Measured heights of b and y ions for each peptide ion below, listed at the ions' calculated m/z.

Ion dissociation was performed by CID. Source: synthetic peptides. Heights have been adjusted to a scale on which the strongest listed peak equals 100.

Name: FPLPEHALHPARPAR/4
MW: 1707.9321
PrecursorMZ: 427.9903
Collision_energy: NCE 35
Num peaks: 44
167.108 1 y4^3
172.108 1 y3^2
175.119 2 y1
223.138 1 y6^3
245.128 6 b2
246.156 2 y2
250.159 1 y4^2
268.824 2 y7^3
306.519 1 y8^3
330.198 3 y9^3
334.204 6 y6^2
343.209 2 y3
348.187 1 b9^3
358.213 3 b3
361.187 7 b6^2
375.884 11 y10^3
396.706 3 b7^2
402.733 5 y7^2
404.217 3 b11^3
418.899 31 y11^3
451.250 100 y12^3
453.248 2 b8^2
455.265 1 b4
456.251 2 b12^3
459.275 8 y8^2
488.602 1 b13^3
488.944 96 y13^3
494.794 17 y9^2
512.281 2 b14^3
521.295 86 y14^3
521.777 86 b9^2
563.323 7 y10^2
570.303 3 b10^2
570.347 3 y5
584.308 5 b5
627.844 2 y11^2
667.400 1 y6
676.371 32 y12^2
683.873 1 b12^2
721.367 1 b6
781.439 1 y14^2
792.404 1 b7
905.488 1 b8
1042.547 1 b9

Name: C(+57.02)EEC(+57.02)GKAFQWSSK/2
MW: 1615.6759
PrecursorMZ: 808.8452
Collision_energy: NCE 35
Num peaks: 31
234.145 14 y2
290.081 20 b2
321.177 42 y3
382.639 7 b6^2
391.695 8 y6^2
418.157 19 b7^2
419.123 48 b3
491.261 4 y8^2
507.256 58 y4
519.772 8 y9^2
555.721 7 b9^2
579.154 20 b4
599.787 49 y10^2
635.315 45 y5
664.309 47 y11^2
692.276 23 b11^2
728.830 27 y12^2
735.792 34 b12^2
764.270 74 b6
782.383 95 y6
835.307 37 b7
853.420 100 y7
981.515 15 y8
982.376 45 b8
1038.537 59 y9
1110.434 37 b9
1198.567 70 y10
1296.514 47 b10
1327.610 58 y11
1383.546 23 b11
1470.578 10 b12

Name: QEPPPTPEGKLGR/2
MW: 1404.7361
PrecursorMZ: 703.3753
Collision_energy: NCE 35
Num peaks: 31
232.140 1 y2
258.108 1 b2
330.195 1 y6^2
345.224 1 y3
355.161 1 b3
378.722 1 y7^2
429.246 1 y8^2
452.214 1 b4
473.319 1 y4
477.772 2 y9^2
526.298 3 y10^2
530.341 3 y5
531.267 2 b10^2
549.267 1 b5
574.825 100 y11^2
587.809 2 b11^2
616.320 1 b12^2
639.346 5 y12^2
650.314 6 b6
659.383 9 y6
747.367 1 b7
756.436 3 y7
857.484 1 y8
933.431 1 b9
954.537 2 y9
1051.589 2 y10
1061.526 1 b10
1148.642 5 y11
1174.610 1 b11
1231.632 1 b12
1277.685 1 y12

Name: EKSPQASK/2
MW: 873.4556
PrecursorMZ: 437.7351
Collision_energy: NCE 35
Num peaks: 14
147.113 8 y1
234.145 3 y2
258.145 12 b2
305.182 9 y3
309.166 12 y6^2
321.166 1 b6^2
345.177 13 b3
364.682 11 b7^2
373.214 4 y7^2
530.293 40 y5
617.325 100 y6
641.325 2 b6
728.357 12 b7
745.420 4 y7

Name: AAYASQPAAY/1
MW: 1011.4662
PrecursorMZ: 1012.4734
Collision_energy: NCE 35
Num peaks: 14
306.145 4 b3
324.155 1 y3
377.182 8 b4
421.208 47 y4
464.214 7 b5
549.267 8 y5
592.273 71 b6
636.299 6 y6
689.325 7 b7
707.336 4 y7
760.362 18 b8
831.400 100 b9
870.399 14 y8
941.436 1 y9

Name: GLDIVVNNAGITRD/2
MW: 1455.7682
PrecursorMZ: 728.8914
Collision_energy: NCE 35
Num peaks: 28
286.140 15 b3
290.146 10 y2
391.194 56 y3
399.224 17 b4
480.249 5 y9^2
498.292 39 b5
504.278 16 y4
529.783 4 y10^2
561.299 49 y5
586.325 20 y11^2
597.361 45 b6
632.336 30 y6
643.839 3 y12^2
662.373 93 b13^2
700.381 5 y13^2
711.404 34 b7
746.379 26 y7
825.446 11 b8
860.422 84 y8
896.484 21 b9
953.505 10 b10
959.490 100 y9
1058.559 46 y10
1066.589 41 b11
1167.637 12 b12
1171.643 11 y11
1286.670 2 y12
1323.738 1 b13

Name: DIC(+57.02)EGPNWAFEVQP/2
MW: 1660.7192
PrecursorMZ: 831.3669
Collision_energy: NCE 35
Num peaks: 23
244.129 5 y2
343.198 45 y3
389.149 15 b3
472.240 22 y4
518.192 23 b4
575.213 49 b5
619.309 28 y5
672.266 8 b6
690.346 58 y6
786.309 53 b7
876.425 15 y7
972.388 100 b8
990.468 5 y8
1043.425 56 b9
1087.521 10 y9
1144.542 50 y10
1190.494 47 b10
1273.585 11 y11
1319.536 41 b11
1418.604 79 b12
1433.615 3 y12
1546.663 69 b13
1546.699 69 y13

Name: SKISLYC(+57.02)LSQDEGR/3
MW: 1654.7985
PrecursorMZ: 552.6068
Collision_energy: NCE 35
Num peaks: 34
175.119 1 y1
181.095 2 y3^2
216.134 20 b2
232.140 7 y2
265.171 1 b5^2
302.638 11 y5^2
329.218 6 b3
346.154 33 y6^2
361.183 17 y3
402.696 15 y7^2
416.250 10 b4
426.718 22 b7^2
476.210 56 y4
482.711 98 y8^2
483.260 98 b8^2
526.776 34 b9^2
529.334 33 b5
564.243 49 y9^2
590.805 13 b10^2
604.269 67 y5
620.785 16 y10^2
648.319 46 b11^2
664.301 11 y11^2
691.301 100 y6
692.398 69 b6
712.840 10 b12^2
720.843 17 y12^2
741.351 4 b13^2
804.385 30 y7
852.428 23 b7
964.415 7 y8
965.512 22 b8
1052.544 7 b9
1127.479 1 y9

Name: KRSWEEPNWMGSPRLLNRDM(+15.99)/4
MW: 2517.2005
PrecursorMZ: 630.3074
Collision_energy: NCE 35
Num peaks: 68
219.094 1 y3^2
229.791 1 b5^3
276.116 1 y4^2
279.661 1 b4^2
281.080 1 y2
285.203 1 b2
305.156 1 b7^3
332.658 1 y5^2
343.170 1 b8^3
344.182 3 b5^2
344.187 3 y8^3
372.235 1 b3
373.198 1 y9^3
389.200 1 y6^2
392.205 1 y10^3
405.196 1 b9^3
408.704 9 b6^2
437.181 2 y3
457.230 9 b7^2
467.250 1 y7^2
467.884 1 b11^3
496.894 3 b12^3
514.251 12 b8^2
515.777 8 y8^2
529.245 4 b13^3
551.224 3 y4
558.315 5 b4
559.293 8 y9^2
581.279 5 b14^3
587.803 80 y10^2
607.291 23 b9^2
611.291 5 y15^3
653.324 100 y11^2
654.305 31 y16^3
656.668 3 b16^3
664.308 9 y5
672.811 20 b10^2
687.357 10 b5
694.683 1 b17^3
701.322 2 b11^2
716.331 3 y17^3
744.838 3 b12^2
745.342 2 y18^3
746.363 85 y12^2
746.716 85 b18^3
777.392 3 y6
793.364 1 b13^2
797.376 6 y19^3
803.385 31 y13^2
816.400 55 b6
851.911 58 y14^2
871.415 2 b14^2
913.453 1 b7
916.433 6 y15^2
933.493 1 y7
980.954 1 y16^2
984.499 1 b16^2
1027.496 5 b8
1030.546 1 y8
1041.521 1 b17^2
1117.510 1 y18^2
1117.578 1 y9
1119.571 1 b18^2
1174.600 1 y10
1195.560 1 y19^2
1213.575 1 b9
1344.615 1 b10
1401.637 1 b11

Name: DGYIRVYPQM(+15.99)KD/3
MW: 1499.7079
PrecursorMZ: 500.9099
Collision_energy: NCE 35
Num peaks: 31
134.045 1 y1
173.056 3 b2
205.091 9 y3^2
262.140 2 y2
269.121 1 y4^2
303.156 3 b5^2
317.647 30 y5^2
336.119 5 b3
352.690 7 b6^2
399.179 8 y6^2
409.175 4 y3
434.222 69 b7^2
448.713 3 y7^2
449.203 3 b4
482.748 43 b8^2
526.763 20 y8^2
537.234 4 y4
546.777 2 b9^2
583.305 52 y9^2
605.304 5 b5
620.295 6 b10^2
634.286 100 y5
664.837 43 y10^2
684.342 5 b11^2
693.348 15 y11^2
704.373 13 b6
797.350 9 y6
867.436 14 b7
896.418 1 y7
1092.547 1 b9
1239.583 1 b10

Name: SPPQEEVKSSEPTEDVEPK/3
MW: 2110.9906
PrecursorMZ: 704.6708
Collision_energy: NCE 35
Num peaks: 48
244.166 4 y2
282.145 1 b3
294.155 1 y5^2
373.208 1 y3
409.201 1 y7^2
410.203 1 b4
448.230 1 b8^2
457.727 16 y8^2
472.277 5 y4
491.746 1 b9^2
522.248 1 y9^2
535.262 1 b10^2
539.246 2 b5
565.764 1 y10^2
587.304 2 y5
599.783 6 b11^2
609.280 1 y11^2
648.309 1 b12^2
668.289 3 b6
673.328 5 y12^2
716.346 2 y6
722.862 2 y13^2
763.354 1 b14^2
767.357 7 b7
787.383 3 y14^2
817.394 2 y7
820.868 6 b15^2
851.905 5 y15^2
870.402 1 b16^2
895.452 1 b8
914.447 24 y8
915.934 13 y16^2
934.923 7 b17^2
964.460 100 y17^2
982.484 2 b9
983.450 2 b18^2
1012.987 1 y18^2
1043.489 2 y9
1069.516 1 b10
1130.521 1 y10
1198.559 6 b11
1217.553 2 y11
1295.611 1 b12
1345.648 1 y12
1444.717 1 y13
1525.702 1 b14
1573.759 1 y14
1702.802 1 y15

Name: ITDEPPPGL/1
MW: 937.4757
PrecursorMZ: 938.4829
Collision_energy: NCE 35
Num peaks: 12
286.176 5 y3
330.166 1 b3
383.229 23 y4
459.209 1 b4
480.282 100 y5
556.261 2 b5
609.324 1 y6
653.314 5 b6
724.351 1 y7
750.367 1 b7
807.388 7 b8
825.399 1 y8

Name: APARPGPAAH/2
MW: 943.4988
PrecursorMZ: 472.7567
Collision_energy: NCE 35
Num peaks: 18
156.077 38 y1
226.616 5 y5^2
227.114 5 y2
298.151 1 y3
353.193 2 y7^2
359.703 6 b8^2
395.204 50 y4
395.222 50 b9^2
396.235 18 b4
437.238 21 y9^2
452.225 15 y5
493.288 1 b5
549.278 17 y6
550.310 11 b6
705.379 6 y7
718.399 9 b8
776.416 7 y8
789.437 100 b9

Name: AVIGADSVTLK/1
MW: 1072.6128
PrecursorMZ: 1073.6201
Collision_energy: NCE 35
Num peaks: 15
341.218 3 b4
361.245 16 y3
412.255 18 b5
460.313 12 y4
527.282 16 b6
547.345 100 y5
614.314 16 b7
662.372 25 y6
713.383 25 b8
733.409 8 y7
790.430 57 y8
814.430 28 b9
903.515 64 y9
927.515 20 b10
1002.583 3 y10